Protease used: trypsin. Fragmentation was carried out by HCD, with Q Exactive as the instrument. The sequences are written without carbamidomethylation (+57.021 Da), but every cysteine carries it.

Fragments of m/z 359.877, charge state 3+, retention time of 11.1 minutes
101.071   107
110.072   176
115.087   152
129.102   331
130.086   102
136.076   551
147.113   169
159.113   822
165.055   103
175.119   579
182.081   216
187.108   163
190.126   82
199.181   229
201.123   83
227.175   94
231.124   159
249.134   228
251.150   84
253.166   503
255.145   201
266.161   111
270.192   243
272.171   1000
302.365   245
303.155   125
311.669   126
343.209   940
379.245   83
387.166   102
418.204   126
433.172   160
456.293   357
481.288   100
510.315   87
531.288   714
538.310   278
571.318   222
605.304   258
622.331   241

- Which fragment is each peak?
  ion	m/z
Q immonium	101.071
H immonium	110.072
y1	175.119
b3²⁺	190.126
b2-NH3	249.134
internal HL	251.150
y2-NH3	255.145
b2	266.161
y2	272.171
b5-NH3²⁺	303.155
b5²⁺	311.669
y3	343.209
b3	379.245
y4	456.293
y5	571.318
b5-NH3	605.304
b5	622.331

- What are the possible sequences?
  KHLQDLAPR
Conf.: confident

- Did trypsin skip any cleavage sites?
  The sequence shows 1: after K1.

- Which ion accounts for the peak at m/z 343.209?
  m/z 343.209: y3, the last 3 residues (APR), charge 1+.